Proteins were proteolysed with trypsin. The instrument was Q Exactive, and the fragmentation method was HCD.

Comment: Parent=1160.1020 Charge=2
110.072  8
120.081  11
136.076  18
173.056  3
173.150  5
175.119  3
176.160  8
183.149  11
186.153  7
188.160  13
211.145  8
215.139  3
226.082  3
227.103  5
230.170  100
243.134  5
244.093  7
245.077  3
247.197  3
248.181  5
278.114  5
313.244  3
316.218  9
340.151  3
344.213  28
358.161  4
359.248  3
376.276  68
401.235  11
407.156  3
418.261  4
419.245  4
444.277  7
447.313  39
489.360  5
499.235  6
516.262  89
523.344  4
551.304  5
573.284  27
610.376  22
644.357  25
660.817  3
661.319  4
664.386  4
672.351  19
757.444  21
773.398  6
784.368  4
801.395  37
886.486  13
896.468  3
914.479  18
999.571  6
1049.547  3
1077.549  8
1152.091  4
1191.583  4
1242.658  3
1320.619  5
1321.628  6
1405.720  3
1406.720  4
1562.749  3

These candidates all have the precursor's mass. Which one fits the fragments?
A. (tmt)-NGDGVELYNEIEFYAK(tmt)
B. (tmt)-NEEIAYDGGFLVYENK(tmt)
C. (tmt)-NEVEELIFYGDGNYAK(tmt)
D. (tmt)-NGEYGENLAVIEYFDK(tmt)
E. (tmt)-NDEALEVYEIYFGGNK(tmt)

A - (tmt)-NGDGVELYNEIEFYAK(tmt).

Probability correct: 0.99
What each peak is:
120.08	imm F
136.08	imm Y
173.06	int. GD
215.14	int. EL-CO
226.08	int. NE-H2O
230.17	intact tag
243.13	int. EL
244.09	int. NE
278.11	int. YN
316.22	a1
344.21	b1
359.25	y1-NH3
376.28	y1
401.24	b2
407.16	int. YNE
447.31	y2
499.24	b3-NH3
516.26	b3
573.28	b4
610.38	y3
644.36	a5
672.35	b5
757.44	y4
773.40	a6
784.37	b6-NH3
801.40	b6
886.49	y5
896.47	b7-H2O
914.48	b7
999.57	y6
1049.55	a8
1077.55	b8
1191.58	b9
1242.66	y8
1320.62	b10
1321.63	b10 iso1
1405.72	y9
1406.72	y9 iso1
1562.75	b12